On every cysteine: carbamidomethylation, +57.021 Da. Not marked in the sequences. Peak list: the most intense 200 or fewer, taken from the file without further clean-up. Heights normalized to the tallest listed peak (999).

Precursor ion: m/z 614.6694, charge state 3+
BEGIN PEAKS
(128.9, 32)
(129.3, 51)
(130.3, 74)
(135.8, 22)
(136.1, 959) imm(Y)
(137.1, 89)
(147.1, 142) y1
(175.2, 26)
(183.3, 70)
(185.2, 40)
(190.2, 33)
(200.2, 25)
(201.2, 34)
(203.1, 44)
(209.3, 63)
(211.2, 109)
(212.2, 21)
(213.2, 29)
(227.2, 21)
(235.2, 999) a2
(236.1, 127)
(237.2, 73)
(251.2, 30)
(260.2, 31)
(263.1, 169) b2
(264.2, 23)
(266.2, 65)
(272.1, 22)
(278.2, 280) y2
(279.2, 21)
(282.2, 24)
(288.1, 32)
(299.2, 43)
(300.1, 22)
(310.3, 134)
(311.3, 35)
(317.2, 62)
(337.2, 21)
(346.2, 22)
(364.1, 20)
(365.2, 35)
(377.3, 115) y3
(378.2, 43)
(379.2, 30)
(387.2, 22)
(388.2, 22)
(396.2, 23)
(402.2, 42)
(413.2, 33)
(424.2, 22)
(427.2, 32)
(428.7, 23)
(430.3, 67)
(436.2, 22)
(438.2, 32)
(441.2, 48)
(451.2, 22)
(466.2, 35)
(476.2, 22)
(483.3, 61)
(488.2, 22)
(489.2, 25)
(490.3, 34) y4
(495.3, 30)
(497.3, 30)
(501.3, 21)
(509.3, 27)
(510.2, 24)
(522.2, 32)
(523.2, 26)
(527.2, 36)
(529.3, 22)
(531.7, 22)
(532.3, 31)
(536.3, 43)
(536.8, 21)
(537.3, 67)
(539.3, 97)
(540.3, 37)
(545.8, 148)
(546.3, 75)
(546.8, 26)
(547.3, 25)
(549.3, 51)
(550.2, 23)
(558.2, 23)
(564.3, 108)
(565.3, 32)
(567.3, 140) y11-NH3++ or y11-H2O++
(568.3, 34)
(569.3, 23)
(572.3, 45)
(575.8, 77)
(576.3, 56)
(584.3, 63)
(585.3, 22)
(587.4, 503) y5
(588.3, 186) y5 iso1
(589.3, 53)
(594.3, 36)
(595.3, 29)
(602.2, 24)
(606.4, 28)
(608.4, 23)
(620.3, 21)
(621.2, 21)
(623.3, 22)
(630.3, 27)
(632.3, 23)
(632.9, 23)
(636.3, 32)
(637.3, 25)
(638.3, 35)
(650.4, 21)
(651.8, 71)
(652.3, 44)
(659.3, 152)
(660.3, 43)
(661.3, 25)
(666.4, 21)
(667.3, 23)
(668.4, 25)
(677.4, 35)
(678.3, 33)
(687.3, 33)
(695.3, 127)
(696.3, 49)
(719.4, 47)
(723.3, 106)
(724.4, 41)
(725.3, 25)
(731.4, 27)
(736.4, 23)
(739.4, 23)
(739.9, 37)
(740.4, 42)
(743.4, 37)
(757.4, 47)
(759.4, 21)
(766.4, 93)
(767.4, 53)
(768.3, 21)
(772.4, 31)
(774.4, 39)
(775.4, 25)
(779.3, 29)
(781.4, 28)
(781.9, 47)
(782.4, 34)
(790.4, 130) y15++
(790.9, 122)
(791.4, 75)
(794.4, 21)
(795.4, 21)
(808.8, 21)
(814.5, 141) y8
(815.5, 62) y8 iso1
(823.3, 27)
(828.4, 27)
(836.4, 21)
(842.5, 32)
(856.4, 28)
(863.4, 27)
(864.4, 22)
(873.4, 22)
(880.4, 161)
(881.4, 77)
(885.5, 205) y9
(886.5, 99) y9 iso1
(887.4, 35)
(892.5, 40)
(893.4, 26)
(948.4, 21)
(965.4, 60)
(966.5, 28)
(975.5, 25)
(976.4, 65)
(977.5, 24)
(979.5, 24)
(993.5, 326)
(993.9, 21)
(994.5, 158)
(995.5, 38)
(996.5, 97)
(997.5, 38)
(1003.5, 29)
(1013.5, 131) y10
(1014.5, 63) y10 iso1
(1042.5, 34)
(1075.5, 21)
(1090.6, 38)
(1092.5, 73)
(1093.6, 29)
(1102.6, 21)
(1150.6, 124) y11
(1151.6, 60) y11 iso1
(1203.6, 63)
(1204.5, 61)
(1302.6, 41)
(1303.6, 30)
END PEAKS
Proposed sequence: YVTTNLHQAGGIPLVMK (very high, 99%)
Mods: none | Theoretical neutral mass: 1840.9869 Da | Precursor mass error: -0.3 ppm | Share of listed intensity explained: 37% | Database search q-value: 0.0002 | Source protein: Dihydroxy-acid dehydratase (ilvD, Q11AD1)

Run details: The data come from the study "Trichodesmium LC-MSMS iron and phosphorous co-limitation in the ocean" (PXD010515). Biological source: Trichodesmium erythraeum IMS101. Experimental condition: strain: IMS101. Protease: trypsin. The peptides were measured on Orbitrap Fusion. Fragments were measured at unit resolution, so match them within 0.5 m/z.